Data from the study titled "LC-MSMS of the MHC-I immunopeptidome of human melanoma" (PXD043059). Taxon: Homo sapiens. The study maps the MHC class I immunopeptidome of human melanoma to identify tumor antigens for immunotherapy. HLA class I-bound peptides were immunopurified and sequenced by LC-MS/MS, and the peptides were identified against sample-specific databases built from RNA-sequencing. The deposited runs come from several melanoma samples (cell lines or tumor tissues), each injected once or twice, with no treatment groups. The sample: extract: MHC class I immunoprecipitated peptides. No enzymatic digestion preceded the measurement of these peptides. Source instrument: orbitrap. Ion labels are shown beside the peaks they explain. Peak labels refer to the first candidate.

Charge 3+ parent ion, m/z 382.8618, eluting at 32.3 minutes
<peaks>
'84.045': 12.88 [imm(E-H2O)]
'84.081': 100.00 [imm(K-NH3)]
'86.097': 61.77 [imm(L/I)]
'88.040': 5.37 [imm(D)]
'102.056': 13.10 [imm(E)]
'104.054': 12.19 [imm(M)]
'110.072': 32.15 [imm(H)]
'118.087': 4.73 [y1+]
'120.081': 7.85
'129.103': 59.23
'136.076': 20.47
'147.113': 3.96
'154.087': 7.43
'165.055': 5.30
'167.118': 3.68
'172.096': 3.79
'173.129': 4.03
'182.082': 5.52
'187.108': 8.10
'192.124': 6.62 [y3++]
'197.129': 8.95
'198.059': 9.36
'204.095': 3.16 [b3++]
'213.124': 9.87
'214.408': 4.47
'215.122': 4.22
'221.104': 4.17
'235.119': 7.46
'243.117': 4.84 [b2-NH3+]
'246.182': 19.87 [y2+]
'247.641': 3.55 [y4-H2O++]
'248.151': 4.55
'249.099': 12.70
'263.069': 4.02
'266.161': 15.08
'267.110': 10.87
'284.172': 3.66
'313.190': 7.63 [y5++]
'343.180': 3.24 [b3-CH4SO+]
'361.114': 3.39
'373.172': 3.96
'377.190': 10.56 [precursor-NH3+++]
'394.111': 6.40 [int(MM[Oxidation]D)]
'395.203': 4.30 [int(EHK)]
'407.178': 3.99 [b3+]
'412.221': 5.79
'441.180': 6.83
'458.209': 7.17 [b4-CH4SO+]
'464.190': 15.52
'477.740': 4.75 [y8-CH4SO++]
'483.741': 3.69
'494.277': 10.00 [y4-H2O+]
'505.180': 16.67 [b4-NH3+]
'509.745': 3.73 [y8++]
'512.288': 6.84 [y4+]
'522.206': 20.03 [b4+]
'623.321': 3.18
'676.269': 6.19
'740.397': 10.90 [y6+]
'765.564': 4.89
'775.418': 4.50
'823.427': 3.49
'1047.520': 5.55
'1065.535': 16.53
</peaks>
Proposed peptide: KMM[Oxidation]DLEHKV, fairly confident / KM[Oxidation]MDLEHKV, doubtful
PTMs: oxidation on M3
Calculated mass: 1145.5573 Da
Error: +5.5 ppm
Share of listed intensity explained: 56%
Bonds covered: 7 of 8
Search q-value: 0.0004
Protein match: Chromodomain-helicase-DNA-binding protein 7 (CHD7, Q9P2D1)
Residues: 1122-1130
Observed mass: 1145.564 Da